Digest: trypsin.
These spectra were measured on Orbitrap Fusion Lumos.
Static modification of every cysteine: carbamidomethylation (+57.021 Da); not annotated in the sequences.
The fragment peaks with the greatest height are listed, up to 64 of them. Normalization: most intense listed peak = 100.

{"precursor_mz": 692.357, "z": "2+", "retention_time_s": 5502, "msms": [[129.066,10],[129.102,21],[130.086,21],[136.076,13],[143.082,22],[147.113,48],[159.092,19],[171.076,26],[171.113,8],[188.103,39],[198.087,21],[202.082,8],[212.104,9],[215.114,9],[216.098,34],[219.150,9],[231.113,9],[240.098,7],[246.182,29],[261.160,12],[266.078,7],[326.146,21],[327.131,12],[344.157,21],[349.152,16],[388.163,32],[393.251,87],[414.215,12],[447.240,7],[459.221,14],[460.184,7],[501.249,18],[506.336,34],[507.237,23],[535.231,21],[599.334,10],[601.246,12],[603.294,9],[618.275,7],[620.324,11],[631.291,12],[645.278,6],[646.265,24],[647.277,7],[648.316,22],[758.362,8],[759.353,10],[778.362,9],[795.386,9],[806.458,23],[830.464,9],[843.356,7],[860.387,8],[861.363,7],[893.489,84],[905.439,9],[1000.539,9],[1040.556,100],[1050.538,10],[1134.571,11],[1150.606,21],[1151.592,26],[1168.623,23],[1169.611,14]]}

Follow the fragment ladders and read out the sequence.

For the precursor at m/z 692.357 in charge state 2+, the neutral mass is 1382.699 Da.

y series, reading in from the C-terminus, initial value water plus a proton (19.018):
y1 147.113: +128.095 = K
y2 246.182: +99.069 = V
y3 393.251: +147.069 = F
y4 506.336: +113.085 = L/I
y6 806.458: +300.122 = a gap, perhaps H + Y, or N + W
y7 893.489: +87.031 = S
y8 1040.556: +147.067 = F
y9 1168.623: +128.067 = Q
Interval from the last y ion to the full peptide (MH+): 215.08 = a gap, perhaps N + T, or Q + S

b series, N-terminal end first, starting from the mass of a proton (1.007):
b2 216.098: +215.091 = a gap, perhaps N + T, or Q + S
b3 344.157: +128.059 = Q

Partial sequence: <215.091>QFS<300.122>LFVK. Each L may be isoleucine.

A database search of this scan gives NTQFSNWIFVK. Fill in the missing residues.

NT accounts for the 215.091 gap (calc. 215.091).
NW accounts for the 300.122 gap (calc. 300.122).
Whole peptide: calculated 1382.698 Da, measured 1382.699.

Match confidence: confident, 99%
Peak labels: {"1040.556": "y8", "393.251": "y3", "893.489": "y7", "147.113": "y1", "188.103": "a2", "216.098": "b2", "506.336": "y4", "388.163": "int(SNW)", "246.182": "y2", "1151.592": "y9-NH3", "1168.623": "y9", "806.458": "y6", "129.102": "y1-H2O", "198.087": "b2-H2O", "130.086": "y1-NH3", "344.157": "b3", "326.146": "b3-H2O", "1150.606": "y9-H2O", "535.231": "int(FSNW)", "159.092": "Imm-W", "501.249": "int(SNWI)", "349.152": "int(FSN)", "414.215": "int(NWI)", "327.131": "b3-NH3", "261.160": "int(IF)", "202.082": "int(SN)", "447.240": "int(WIF)"}